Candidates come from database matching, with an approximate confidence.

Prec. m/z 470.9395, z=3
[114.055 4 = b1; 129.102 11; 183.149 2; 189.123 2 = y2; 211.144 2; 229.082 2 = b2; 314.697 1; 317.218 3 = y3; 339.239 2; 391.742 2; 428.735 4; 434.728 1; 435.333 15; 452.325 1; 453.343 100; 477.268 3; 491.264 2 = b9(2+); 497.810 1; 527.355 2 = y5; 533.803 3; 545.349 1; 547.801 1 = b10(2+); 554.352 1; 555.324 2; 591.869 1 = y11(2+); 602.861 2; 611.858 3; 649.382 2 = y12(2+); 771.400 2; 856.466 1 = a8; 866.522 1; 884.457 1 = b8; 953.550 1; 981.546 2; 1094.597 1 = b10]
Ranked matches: {"[Acetyl]-ADSGKRNIPIKLG": "90%"}
Mods: acetylation on the N-terminus; Precursor error: -1.7 ppm; Backbone bonds with an ion: 6 of 12; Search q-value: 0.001

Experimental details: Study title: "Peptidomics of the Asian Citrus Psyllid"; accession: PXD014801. Sample species: Diaphorina citri. Digestion enzyme: none used. The mass spectrometer was Orbitrap Fusion Lumos.